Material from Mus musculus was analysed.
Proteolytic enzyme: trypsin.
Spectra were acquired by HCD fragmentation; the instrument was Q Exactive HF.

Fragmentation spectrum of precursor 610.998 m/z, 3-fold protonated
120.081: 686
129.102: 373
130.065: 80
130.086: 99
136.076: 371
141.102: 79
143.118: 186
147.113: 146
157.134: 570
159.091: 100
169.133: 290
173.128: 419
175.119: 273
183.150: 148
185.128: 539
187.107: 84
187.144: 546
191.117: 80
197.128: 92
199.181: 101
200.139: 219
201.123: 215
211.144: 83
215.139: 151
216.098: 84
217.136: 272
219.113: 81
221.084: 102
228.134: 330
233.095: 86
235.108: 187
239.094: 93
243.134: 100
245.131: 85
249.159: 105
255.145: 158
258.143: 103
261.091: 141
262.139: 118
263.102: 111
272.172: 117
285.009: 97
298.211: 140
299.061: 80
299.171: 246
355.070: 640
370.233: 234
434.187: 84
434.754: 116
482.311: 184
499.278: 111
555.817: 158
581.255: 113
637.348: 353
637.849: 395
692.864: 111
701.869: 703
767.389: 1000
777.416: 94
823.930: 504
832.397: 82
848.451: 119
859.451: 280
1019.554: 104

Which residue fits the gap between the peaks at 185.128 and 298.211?
Delta = 113.083; match: leucine or isoleucine (L/I) (residue mass 113.084).

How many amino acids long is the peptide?
The peptide is 15 residues long.

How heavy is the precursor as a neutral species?
With 1.00728 as the proton mass, (m/z − 1.00728) × 3 = 1829.972 Da.

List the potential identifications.
LAIMEYLEETRPIPR 99%

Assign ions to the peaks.
175.119 [y1]; 272.172 [y2]; 482.311 [y4]; 370.233 [y6++]; 434.754 [y7++]; 499.278 [y8++]; 555.817 [y9++]; 637.348 [y10++]; 701.869 [y11++]; 767.389 [y12++]; 823.930 [y13++]; 859.451 [y14++]; 185.128 [b2]; 298.211 [b3]; 255.145 [y2-NH3]; 692.864 [y11-H2O++]; 157.134 [a2]; 183.150 [int(PI-CO)]; 211.144 [int(PI)]; 215.139 [int(LE-CO)]; 217.136 [int(IM-CO)]; 233.095 [int(ME-CO)]; 243.134 [int(LE)]; 245.131 [int(IM)]; 261.091 [int(ME)]; 136.076 [immonium Y]; 637.849 [y10++ 13C]

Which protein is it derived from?
Maleylacetoacetate isomerase (Gstz1, Q9WVL0), residues 73 to 87.

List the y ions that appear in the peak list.
y1, y2, y4, y6, y7, y8, y9, y10, y11, y12, y13 and y14.

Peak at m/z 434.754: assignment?
The peak at m/z 434.754 is assigned to y7++, which represents the last 7 residues (ETRPIPR), charge 2+.

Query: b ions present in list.
b2 and b3.